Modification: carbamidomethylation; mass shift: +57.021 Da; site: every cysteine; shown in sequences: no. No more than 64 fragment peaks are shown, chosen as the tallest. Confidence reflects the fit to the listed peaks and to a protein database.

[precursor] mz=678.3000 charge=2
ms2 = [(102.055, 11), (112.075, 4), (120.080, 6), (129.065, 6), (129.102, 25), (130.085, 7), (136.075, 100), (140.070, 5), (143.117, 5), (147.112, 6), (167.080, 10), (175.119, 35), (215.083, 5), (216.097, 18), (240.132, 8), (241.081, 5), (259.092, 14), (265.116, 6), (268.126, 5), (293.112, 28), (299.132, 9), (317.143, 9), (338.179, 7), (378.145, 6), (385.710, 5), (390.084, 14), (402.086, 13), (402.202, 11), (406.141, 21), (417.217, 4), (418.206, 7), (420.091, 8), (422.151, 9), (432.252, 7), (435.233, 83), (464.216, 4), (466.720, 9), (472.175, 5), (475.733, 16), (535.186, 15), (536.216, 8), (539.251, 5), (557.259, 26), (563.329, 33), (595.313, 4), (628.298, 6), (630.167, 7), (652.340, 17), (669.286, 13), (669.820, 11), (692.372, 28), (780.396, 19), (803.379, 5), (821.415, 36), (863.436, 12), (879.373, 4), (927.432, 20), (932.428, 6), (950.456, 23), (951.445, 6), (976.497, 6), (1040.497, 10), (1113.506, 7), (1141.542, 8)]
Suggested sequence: [-17.0265]-QMYEEEKPYR (very high)
Modified residues: cyclisation to pyroglutamate on the N-terminus | Elemental formula: C60H86N14O20S | Calculated monoisotopic mass: 1354.5864 Da | Explained intensity: 62% | Bond coverage: 8 of 9 | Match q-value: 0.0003 | From protein: Eukaryotic translation initiation factor 3 subunit B (AXG93_2646s1190, A0A176W7B0) | Stretches of unproven order: Q1-M2
Matched peaks: 102.055 [imm. E], 136.075 [imm. Y], 175.119 [y(1)], 215.083 [a(2)], 241.081 [int(EE-18)], 259.092 [int(EE)], 265.116 [int(YE-28)], 293.112 [int(YE)], 338.179 [y(2)], 378.145 [a(3)], 402.202 [y(6)-18^2+], 406.141 [b(3)], 418.206 [y(3)-17], 422.151 [int(YEE)], 435.233 [y(3)], 466.720 [y(7)-18^2+], 475.733 [y(7)^2+], 535.186 [b(4)], 557.259 [y(8)^2+], 563.329 [y(4)], 669.286 [precursor-18^2+], 692.372 [y(5)], 821.415 [y(6)], 950.456 [y(7)], 1113.506 [y(8)]
Likely also present: TNTLM[+15.9949]QGYSGIR [z=2] - 216.097 [b(2)], 317.143 [b(3)], 432.252 [y(4)], 652.340 [y(6)], 780.396 [y(7)], 927.432 [y(8)]

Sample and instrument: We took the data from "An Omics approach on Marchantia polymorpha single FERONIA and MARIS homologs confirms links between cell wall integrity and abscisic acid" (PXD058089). The sample material stems from Marchantia polymorpha. Conditions of this sample: run type: fraction series; material: thallus with rhizoids; pooled conditions: Tak-1, Tak-2, Mpfer-1, Mpmri-1; extract: strong cation exchange fractionation; fraction: SCX fraction 5. Cleaved with trypsin. Mass spectrometer: Q Exactive Plus. Fragmentation method: HCD.